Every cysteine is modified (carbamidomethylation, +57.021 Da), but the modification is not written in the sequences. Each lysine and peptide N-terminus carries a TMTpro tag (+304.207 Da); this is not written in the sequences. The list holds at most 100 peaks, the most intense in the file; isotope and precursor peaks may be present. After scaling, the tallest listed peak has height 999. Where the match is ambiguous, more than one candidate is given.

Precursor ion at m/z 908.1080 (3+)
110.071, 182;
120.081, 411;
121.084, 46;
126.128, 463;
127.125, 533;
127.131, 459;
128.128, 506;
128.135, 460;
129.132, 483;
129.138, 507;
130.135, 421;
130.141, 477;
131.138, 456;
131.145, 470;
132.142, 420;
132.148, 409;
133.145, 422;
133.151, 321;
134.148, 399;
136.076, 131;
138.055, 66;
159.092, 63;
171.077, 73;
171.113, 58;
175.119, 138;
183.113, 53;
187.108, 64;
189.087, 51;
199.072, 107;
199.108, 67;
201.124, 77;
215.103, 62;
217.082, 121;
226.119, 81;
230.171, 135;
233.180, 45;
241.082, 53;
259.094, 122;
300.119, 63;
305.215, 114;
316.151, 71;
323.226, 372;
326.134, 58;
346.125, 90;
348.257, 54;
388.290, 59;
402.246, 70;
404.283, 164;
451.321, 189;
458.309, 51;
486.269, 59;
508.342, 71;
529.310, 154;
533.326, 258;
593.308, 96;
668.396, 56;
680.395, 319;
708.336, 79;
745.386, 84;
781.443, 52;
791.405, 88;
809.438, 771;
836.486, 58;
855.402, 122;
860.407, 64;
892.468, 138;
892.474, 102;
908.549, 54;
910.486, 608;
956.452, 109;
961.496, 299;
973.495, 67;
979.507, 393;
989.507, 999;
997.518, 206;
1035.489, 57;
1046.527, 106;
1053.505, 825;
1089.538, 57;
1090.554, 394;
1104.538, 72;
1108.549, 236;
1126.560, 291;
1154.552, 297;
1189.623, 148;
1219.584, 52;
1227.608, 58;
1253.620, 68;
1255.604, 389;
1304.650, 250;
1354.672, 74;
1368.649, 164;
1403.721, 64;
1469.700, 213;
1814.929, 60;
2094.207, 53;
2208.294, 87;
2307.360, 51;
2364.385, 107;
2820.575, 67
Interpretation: VEFETSEEVDVTPTFDTM(ox)GLR 99%
Elemental formula: C112[13C]7H185N25[15N]2O43S
Calculated mass: 2721.3016 Da
Precursor error: +0.2 ppm
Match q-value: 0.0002
Precursor neutral mass: 2721.302 Da
Fragment assignments: imm. F 120.08; imm. F M+1 121.08; reporter 126.13; reporter 127.13; reporter 127.13; reporter 128.13; reporter 128.14; reporter 129.13; reporter 129.14; reporter 130.14; reporter 130.14; reporter 131.14; reporter 131.15; reporter 132.14; reporter 132.15; reporter 133.15; reporter 133.15; reporter 134.15; TS-18 internal 171.08; GL internal 171.11; y1 175.12; VT-18 internal 183.11; VD-28 internal 187.11; TS internal 189.09; SE-18 internal 199.07; TP internal 199.11; VT internal 201.12; VD internal 215.10; SE internal 217.08; EE-18 internal 241.08; EE internal 259.09; cleaved tag 305.22; DVT internal 316.15; SEE internal 346.13; b1 404.28; y5-64 529.31; b2 533.33; y5 593.31; b3 680.40; y6 708.34; a4 781.44; y7-64 791.41; b4 809.44; y7 855.40; b5-18 892.47; b5 910.49; y8 956.45; b6-18 979.51; y9-64 989.51; b6 997.52; y9-18 1035.49; y9 1053.51; y10-64 1090.55; b7-18 1108.55; b7 1126.56; y10 1154.55; y11-64 1189.62; a8 1227.61; y11 1253.62; b8 1255.60; y12-64 1304.65; b9 1354.67; y12 1368.65; y13-64 1403.72; b10 1469.70

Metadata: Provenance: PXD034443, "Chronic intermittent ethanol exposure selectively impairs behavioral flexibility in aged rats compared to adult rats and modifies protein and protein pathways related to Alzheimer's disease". The sample was taken from Rattus norvegicus. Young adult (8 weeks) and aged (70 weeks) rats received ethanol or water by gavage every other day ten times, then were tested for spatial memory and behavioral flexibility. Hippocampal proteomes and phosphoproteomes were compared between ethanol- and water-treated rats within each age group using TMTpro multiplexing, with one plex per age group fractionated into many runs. Digestion: trypsin. Source instrument: Q Exactive HF.